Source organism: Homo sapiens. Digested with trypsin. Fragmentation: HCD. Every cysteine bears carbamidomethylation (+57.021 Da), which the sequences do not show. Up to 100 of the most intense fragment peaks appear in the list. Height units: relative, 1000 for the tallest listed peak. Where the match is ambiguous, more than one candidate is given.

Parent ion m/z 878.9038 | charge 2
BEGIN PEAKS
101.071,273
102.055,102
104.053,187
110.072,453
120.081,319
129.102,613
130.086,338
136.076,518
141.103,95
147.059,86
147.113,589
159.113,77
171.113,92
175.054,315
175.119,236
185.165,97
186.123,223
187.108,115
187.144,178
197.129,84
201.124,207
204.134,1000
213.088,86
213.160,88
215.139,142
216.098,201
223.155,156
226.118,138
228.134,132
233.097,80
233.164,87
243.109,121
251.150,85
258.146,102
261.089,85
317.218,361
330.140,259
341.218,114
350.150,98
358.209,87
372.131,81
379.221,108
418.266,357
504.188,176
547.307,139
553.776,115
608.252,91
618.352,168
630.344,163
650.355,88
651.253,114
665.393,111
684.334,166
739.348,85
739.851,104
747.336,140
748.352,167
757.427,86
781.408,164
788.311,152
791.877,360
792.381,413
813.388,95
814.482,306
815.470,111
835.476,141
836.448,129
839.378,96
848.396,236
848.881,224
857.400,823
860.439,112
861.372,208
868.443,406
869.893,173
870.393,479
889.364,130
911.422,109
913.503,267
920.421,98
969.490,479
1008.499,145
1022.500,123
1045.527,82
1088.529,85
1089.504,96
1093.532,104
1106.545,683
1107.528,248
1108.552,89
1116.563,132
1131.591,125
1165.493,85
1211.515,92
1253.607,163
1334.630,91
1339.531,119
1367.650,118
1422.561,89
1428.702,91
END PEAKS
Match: (+43.01)-MSQNFHTSYAETLGK (almost certain, 99%)
Modifications: carbamylation on the N-terminus
From protein: Microtubule-actin cross-linking factor 1, isoforms 1/2/3/4/5 (MACF1, Q9UPN3)
Species: Homo sapiens
Neutral mass: 1755.793 Da
Labelled peaks: 101.071 = imm Q; 102.055 = imm E; 104.053 = imm M; 110.072 = imm H; 120.081 = imm F; 129.102 = y1-H2O; 130.086 = y1-NH3; 136.076 = imm Y; 147.059 = a1; 147.113 = y1; 171.113 = int. LG; 175.054 = b1; 186.123 = y2-H2O; 187.108 = y2-NH3; 187.144 = int. TL-CO; 197.129 = int. TL-H2O; 204.134 = y2; 215.139 = int. TL; 216.098 = int. SQ; 243.109 = int. QN; 317.218 = y3; 330.140 = int. SQN; 372.131 = b3-H2O; 418.266 = y4; 504.188 = b4; 547.307 = y5; 553.776 = y10^2; 618.352 = y6; 651.253 = b5; 684.334 = y12^2; 739.348 = y13-H2O^2; 739.851 = y13-NH3^2; 748.352 = y13^2; 781.408 = y7; 788.311 = b6; 791.877 = y14^2; 792.381 = y14^2 iso1; 861.372 = a7; 868.443 = y8; 869.893 = p-H2O^2; 870.393 = p-NH3^2; 889.364 = b7; 969.490 = y9; 1088.529 = y10-H2O; 1089.504 = y10-NH3; 1106.545 = y10; 1253.607 = y11; 1339.531 = b11; 1367.650 = y12; 1422.561 = b12-H2O